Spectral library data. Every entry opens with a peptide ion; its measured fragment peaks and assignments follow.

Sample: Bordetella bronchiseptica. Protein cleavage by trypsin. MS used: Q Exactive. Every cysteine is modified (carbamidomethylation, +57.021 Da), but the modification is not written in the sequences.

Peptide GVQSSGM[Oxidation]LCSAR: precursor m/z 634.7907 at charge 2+
101.072 / 62% imm(Q)
104.724 / 21%
110.072 / 22%
115.087 / 9%
118.165 / 6%
120.081 / 6%
129.103 / 100% a(2)
130.086 / 8%
141.102 / 8%
147.113 / 18%
148.532 / 5%
157.019 / 7%
157.098 / 28% b(2)
158.092 / 8% y(1)-NH3
169.097 / 9%
171.077 / 11%
175.119 / 32% y(1)
188.103 / 9%
199.501 / 6%
216.100 / 10%
218.151 / 7%
333.188 / 9% y(3)
369.297 / 6%
372.225 / 15%
382.242 / 8%
418.875 / 7%
427.418 / 6%
493.218 / 16% y(4)
569.307 / 11%
570.308 / 59%
571.297 / 18%
606.304 / 14% y(5)
730.114 / 7%
746.374 / 8%
747.363 / 10%
810.363 / 11% y(7)
833.395 / 21% y(8)-CH4SO
860.498 / 6%
870.468 / 10%
897.390 / 16% y(8)
920.431 / 33% y(9)-CH4SO
967.521 / 14%
984.426 / 23% y(9)
1031.469 / 9%
Estimated confidence: 99%

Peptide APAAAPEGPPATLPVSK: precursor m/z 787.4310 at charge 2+
101.071 / 4%
110.071 / 10%
115.087 / 10%
120.081 / 7%
129.102 / 15% y(1)-H2O
130.086 / 5% y(1)-NH3
136.076 / 13%
141.102 / 34% a(2)
143.118 / 4%
147.113 / 10% y(1)
155.081 / 6% GP internal
167.117 / 7% PP-CO internal
169.097 / 64% b(2)
169.133 / 6% PV-CO internal
171.113 / 4%
175.119 / 10%
186.124 / 7%
195.113 / 6% PP internal
197.128 / 5% PV internal
199.107 / 7% PE-CO internal
199.180 / 5%
212.139 / 7% a(3)
214.119 / 7% AAA internal
216.134 / 6% y(2)-H2O
222.123 / 11% b(3)-H2O
227.101 / 8% PE internal
234.145 / 28% y(2)
240.134 / 91% b(3)
266.149 / 11% PPA internal
283.176 / 27% a(4)
284.124 / 10% PEG internal
284.159 / 5% PVS internal
285.155 / 5%
311.171 / 100% b(4)
337.186 / 9%
354.213 / 39% a(5)
355.162 / 4% APEG internal
367.196 / 5% PPAT internal
382.207 / 42% b(5)
406.206 / 6%
430.266 / 53% y(4)
480.278 / 7% PPATL internal
537.300 / 5%
543.350 / 8% y(5)
549.263 / 8% PEGPPA internal
596.830 / 6% y(12) 2+
632.306 / 7%
644.394 / 6% y(6)
650.310 / 8%
735.399 / 5%
745.387 / 14%
763.396 / 22%
812.485 / 9% y(8)
834.431 / 4%
909.537 / 25% y(9)
959.506 / 4%
966.560 / 27% y(10)
1095.604 / 6% y(11)
1144.576 / 4%
1174.643 / 6% y(12)-H2O
1192.657 / 73% y(12)
1263.691 / 9% y(13)
1334.729 / 4% y(14)
1405.748 / 4%
Estimated confidence: 99%